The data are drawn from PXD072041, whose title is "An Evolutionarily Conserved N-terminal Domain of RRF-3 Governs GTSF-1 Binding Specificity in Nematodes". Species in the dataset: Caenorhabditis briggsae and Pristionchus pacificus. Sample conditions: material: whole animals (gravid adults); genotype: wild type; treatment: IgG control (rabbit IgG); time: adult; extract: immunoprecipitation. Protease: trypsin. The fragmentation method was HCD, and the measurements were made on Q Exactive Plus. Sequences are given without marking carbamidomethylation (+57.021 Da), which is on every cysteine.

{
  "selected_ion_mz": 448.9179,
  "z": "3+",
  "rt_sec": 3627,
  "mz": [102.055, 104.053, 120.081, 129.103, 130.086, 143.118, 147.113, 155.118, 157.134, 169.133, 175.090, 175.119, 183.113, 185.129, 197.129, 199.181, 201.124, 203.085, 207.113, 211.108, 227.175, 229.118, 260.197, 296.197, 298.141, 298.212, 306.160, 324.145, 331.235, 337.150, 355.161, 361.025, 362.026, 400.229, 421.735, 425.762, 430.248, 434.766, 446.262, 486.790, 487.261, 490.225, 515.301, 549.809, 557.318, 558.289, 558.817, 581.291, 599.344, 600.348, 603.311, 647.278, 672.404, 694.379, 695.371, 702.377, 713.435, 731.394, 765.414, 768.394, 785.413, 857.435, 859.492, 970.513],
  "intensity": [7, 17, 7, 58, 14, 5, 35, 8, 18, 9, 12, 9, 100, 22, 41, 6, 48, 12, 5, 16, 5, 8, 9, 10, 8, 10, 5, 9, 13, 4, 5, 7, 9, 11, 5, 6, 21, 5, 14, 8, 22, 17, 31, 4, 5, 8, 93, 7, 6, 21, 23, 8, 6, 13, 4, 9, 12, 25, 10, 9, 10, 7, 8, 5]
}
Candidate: EVSGLKGDLDAIK, near certain
Modifications: none
Chemical formula: C58H101N15O21
Precursor mass error: +1.7 ppm
Explained intensity: 45%
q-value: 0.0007
Taxon: Pristionchus pacificus
Observed mass: 1343.732 Da
Peak identities:
147.113 → y1+
260.197 → y2+
331.235 → y3+
446.262 → y4+
731.394 → y7+
859.492 → y8+
430.248 → y8++
486.790 → y9++
515.301 → y10++
558.817 → y11++
229.118 → b2+
129.103 → y1-H2O+
130.086 → y1-NH3+
421.735 → y8-NH3++
549.809 → y11-H2O++
599.344 → y12-H2O++
211.108 → b2-H2O+
298.141 → b3-H2O+
355.161 → b4-H2O+
768.394 → b8-H2O+
102.055 → a1+
201.124 → a2+